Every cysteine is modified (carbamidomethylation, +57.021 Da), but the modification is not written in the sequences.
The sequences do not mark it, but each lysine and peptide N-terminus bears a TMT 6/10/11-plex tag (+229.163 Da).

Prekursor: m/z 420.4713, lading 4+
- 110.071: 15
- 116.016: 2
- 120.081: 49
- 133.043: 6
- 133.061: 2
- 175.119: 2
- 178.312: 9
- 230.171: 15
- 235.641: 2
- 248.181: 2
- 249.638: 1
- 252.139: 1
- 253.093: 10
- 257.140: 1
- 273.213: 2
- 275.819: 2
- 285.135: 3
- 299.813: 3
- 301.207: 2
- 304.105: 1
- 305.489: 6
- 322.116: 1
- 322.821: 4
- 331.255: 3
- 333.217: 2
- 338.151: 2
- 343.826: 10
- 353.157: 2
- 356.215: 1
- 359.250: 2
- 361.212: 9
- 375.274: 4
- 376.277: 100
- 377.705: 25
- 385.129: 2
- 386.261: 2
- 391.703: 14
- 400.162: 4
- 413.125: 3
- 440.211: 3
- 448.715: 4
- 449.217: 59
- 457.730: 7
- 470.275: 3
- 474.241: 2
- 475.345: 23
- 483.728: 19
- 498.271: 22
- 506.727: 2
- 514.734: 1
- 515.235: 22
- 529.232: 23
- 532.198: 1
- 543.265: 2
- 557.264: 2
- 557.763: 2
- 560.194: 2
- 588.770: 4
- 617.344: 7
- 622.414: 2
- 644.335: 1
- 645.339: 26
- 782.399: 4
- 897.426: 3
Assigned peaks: 376.277 -> y1; 475.345 -> y2; 622.414 -> y3; 361.212 -> b1; 498.271 -> b2; 249.638 -> b2^2; 645.339 -> b3; 782.399 -> b4; 391.703 -> b4^2; 897.426 -> b5; 449.217 -> b5^2; 299.813 -> b5^3; 529.232 -> b6^2; 353.157 -> b6^3; 359.250 -> y1-NH3; 440.211 -> b5-H2O^2; 333.217 -> a1; 470.275 -> a2; 617.344 -> a3; 253.093 -> internal-HD; 257.140 -> internal-HF-CO; 285.135 -> internal-HF; 400.162 -> internal-FHD; 413.125 -> internal-HDC; 560.194 -> internal-FHDC; 110.071 -> Imm-H; 120.081 -> Imm-F; 133.043 -> Imm-C(cam); 230.171 -> tag ion
Assignment: MHFHDCFVK
Confidence: firm, 99%
Calculated mass: 1677.8525 Da | Matched intensity: 73% | Bond coverage: 8 of 8 | Taxon: Arabidopsis thaliana | Stretches of unproven order: none

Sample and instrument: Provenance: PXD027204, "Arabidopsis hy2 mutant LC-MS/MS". Source organism: Arabidopsis thaliana. Conditions of this sample: strain: Col-4; material: seedlings; genotype: wild type; medium: half-strength Murashige and Skoog, 1% sucrose, agar; fraction: 5. The protein sample was treated with trypsin for digestion. The measurements used Orbitrap Fusion Lumos as the mass spectrometer and HCD for fragmentation.